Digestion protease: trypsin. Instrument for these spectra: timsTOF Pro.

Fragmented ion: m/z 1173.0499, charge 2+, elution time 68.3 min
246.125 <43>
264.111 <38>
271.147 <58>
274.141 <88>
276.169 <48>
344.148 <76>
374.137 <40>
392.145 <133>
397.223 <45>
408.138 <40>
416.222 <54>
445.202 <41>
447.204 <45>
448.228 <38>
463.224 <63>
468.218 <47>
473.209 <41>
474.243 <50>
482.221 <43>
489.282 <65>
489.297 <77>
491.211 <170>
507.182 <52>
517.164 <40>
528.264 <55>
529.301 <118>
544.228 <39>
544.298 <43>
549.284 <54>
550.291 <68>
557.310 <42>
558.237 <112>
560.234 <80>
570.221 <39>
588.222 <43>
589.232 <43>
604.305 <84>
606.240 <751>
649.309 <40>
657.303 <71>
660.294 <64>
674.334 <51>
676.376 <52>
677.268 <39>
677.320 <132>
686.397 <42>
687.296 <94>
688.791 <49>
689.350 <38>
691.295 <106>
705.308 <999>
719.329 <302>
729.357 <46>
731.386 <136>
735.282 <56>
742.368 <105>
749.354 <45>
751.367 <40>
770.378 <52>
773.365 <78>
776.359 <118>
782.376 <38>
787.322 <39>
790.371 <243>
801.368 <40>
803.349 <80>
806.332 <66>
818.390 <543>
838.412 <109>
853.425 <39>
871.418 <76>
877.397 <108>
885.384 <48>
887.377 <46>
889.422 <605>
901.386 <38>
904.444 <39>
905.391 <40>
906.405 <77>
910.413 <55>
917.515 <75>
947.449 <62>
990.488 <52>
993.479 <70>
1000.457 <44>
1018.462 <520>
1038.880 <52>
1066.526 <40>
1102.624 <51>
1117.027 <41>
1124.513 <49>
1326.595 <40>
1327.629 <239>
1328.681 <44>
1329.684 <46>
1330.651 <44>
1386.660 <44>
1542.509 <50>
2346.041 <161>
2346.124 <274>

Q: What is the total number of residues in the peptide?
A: 21 residues in total.

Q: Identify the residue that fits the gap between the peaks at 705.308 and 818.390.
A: Peak-to-peak difference 113.082; matches leucine or isoleucine (L/I), residue mass 113.084.

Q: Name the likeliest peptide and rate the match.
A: VDFEDVIAEPAGTYSFDGVWK, probability 0.99

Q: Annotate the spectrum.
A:
- y4, 489.282
- y5, 604.305
- y6, 751.367
- y7, 838.412
- y12, 1327.629
- b4, 491.211
- b5, 606.240
- b6, 705.308
- b7, 818.390
- b8, 889.422
- b9, 1018.462
- b4-H2O, 473.209
- b5-H2O, 588.222
- b6-H2O, 687.296
- b8-H2O, 871.418
- b9-H2O, 1000.457
- int. DFE, 392.145